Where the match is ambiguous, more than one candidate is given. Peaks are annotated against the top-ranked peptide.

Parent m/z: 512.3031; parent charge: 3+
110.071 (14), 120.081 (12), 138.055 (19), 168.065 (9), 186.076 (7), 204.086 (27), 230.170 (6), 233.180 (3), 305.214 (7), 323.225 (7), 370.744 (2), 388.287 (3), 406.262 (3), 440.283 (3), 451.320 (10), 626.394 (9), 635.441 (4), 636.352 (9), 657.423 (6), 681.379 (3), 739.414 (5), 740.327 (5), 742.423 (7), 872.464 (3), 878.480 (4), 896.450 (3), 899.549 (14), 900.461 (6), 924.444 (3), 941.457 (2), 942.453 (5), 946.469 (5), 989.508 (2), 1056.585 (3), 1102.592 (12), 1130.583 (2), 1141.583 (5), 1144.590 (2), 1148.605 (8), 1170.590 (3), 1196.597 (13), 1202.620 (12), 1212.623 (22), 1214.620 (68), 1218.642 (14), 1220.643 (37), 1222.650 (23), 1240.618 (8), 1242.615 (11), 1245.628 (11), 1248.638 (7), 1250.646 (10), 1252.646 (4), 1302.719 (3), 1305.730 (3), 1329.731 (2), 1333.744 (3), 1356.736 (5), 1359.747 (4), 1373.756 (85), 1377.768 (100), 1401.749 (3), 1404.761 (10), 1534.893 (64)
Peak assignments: no assignments
Best hit: unknown
Neutral mass: 1533.887 Da

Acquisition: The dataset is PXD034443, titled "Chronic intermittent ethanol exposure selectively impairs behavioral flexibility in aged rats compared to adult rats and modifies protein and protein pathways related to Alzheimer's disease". The biological material was derived from Rattus norvegicus. The sample: material: hippocampus; time: aged (70 weeks old at start); tmt mix: ethanol gavage and water gavage rats; fraction: 23. Protein cleavage by trypsin. The measurements were made on Q Exactive HF.